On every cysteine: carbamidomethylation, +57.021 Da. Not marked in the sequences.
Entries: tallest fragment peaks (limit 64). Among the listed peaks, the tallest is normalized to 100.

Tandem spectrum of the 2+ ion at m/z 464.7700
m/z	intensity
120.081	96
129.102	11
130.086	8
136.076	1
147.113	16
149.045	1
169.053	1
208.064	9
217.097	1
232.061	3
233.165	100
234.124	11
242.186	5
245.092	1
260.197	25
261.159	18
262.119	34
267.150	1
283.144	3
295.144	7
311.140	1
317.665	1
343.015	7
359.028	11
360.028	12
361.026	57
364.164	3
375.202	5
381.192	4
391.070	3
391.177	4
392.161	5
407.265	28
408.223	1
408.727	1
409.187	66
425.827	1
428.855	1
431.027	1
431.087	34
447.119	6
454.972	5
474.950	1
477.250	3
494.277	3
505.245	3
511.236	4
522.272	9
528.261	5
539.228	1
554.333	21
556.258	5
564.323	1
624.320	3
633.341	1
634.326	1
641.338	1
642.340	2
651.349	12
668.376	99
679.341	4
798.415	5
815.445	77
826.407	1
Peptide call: LFNFFLK (prob. 0.99)
Mods: none
Molecular formula: C49H69N9O9
Intensity explained: 76%
Cleavages seen: 6 of 6
From protein: M-phase inducer phosphatase 3 (CDC25C, P30307)
Taxon: Homo sapiens
Precursor neutral mass: 927.525 Da
Stretches of unproven order: none
Annotation: [(147.113, "y(1)"), (260.197, "y(2)"), (407.265, "y(3)"), (554.333, "y(4)"), (668.376, "y(5)"), (815.445, "y(6)"), (408.223, "y(6)^2"), (261.159, "b(2)"), (375.202, "b(3)"), (522.272, "b(4)"), (129.102, "y(1)-H2O"), (130.086, "y(1)-NH3"), (242.186, "y(2)-H2O"), (651.349, "y(5)-NH3"), (798.415, "y(6)-NH3"), (505.245, "b(4)-NH3"), (233.165, "a(2)"), (494.277, "a(4)"), (234.124, "FN-CO internal"), (262.119, "FN internal"), (267.150, "FF-CO internal"), (295.144, "FF internal"), (409.187, "FNF internal"), (556.258, "FNFF internal"), (120.081, "imm(F)")]

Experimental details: The sample was obtained from Homo sapiens. Tandem mass spectra were obtained by HCD.